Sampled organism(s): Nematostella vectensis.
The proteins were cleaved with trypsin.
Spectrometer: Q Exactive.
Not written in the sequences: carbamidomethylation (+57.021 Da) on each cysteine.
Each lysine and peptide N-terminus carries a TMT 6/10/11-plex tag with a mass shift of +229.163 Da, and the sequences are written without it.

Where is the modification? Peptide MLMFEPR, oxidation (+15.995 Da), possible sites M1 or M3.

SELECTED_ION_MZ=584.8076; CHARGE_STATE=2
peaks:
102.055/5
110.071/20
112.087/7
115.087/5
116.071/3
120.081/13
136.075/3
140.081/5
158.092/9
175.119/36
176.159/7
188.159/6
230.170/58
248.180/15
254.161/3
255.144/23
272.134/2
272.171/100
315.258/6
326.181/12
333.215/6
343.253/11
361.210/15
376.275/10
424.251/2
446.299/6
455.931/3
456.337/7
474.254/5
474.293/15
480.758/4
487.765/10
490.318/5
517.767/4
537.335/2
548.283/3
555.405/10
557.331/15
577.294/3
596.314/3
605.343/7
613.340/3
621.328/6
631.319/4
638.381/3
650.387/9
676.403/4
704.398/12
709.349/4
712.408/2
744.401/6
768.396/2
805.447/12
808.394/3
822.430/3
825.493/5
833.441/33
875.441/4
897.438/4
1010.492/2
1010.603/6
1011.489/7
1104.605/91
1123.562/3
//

The assignment to M3 agrees with b1+ at 361.210, b2+ at 474.293 and y6+ at 808.394, while the assignment to M1 does not. Modified at M3: MLM(+15.99)FEPR.

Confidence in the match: very strong, 99%
Fragment matches: 102.06 is imm(E); 112.09 is imm(R-NH3); 120.08 is imm(F); 158.09 is y1-NH3+; 175.12 is y1+; 230.17 is whole tag; 254.16 is y2-H2O+; 255.14 is y2-NH3+; 272.17 is y2+; 333.22 is a1+; 361.21 is b1+; 446.30 is a2+; 474.29 is b2+; 548.28 is y4+; 557.33 is b3-CH4SO+; 621.33 is b3+; 631.32 is y5-CH4SO+; 704.40 is b4-CH4SO+; 744.40 is y6-CH4SO+; 768.40 is b4+; 808.39 is y6+; 833.44 is b5-CH4SO+; 897.44 is b5+